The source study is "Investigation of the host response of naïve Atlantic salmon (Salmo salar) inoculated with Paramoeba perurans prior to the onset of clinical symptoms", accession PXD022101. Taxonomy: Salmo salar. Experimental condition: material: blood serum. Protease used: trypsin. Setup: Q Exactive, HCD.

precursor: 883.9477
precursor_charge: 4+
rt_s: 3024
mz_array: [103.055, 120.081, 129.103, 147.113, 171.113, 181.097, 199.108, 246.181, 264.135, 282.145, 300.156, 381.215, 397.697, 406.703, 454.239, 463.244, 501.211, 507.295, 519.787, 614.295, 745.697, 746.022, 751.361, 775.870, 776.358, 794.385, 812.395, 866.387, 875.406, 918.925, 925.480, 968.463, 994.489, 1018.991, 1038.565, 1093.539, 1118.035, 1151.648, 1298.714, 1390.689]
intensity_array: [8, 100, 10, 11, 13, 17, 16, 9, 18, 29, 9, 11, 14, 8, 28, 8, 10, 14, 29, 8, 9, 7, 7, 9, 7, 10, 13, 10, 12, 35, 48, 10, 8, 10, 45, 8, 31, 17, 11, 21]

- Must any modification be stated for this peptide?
  Yes. On the peptide: carbamidomethylation on C20.

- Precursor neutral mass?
  It comes to 3531.762 Da, via (m/z − 1.00728) × 4.

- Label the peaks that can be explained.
  y1: 147.113
y2: 246.181
y4: 507.295
y6: 751.361
y7: 866.387
y8: 994.489
y9: 1093.539
y12: 1390.689
y13^2+: 775.870
y15^2+: 875.406
y16^2+: 918.925
y17^2+: 968.463
y18^2+: 1018.991
y20^2+: 1118.035
y20^3+: 745.697
b6: 614.295
b8: 812.395
b9: 925.480
b10: 1038.565
b11: 1151.648
b12: 1298.714
y1-H2O: 129.103
b8-H2O: 794.385
PT-CO internal: 171.113
PT-H2O internal: 181.097
PT internal: 199.108
PTT-H2O internal: 282.145
PTT internal: 300.156
PGMSQ internal: 501.211
immonium F: 120.081

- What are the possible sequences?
  1. IPGMSQPTILLFPTTVSAQC(cam)PAEVKDEDNFVK (0.95)

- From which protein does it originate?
  Fetuin B (fetub, A0A1S3KK24), residues 471 to 502.

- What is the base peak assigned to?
  You are looking at immonium F at m/z 120.081, which corresponds to the immonium ion of phenylalanine.

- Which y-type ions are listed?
  y1, y2, y4, y6, y7, y8, y9, y12, y13, y15, y16, y17, y18 and y20.

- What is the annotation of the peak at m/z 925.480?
  Identity of m/z 925.480: b9 - the first 9 residues (IPGMSQPTI), charge 1+.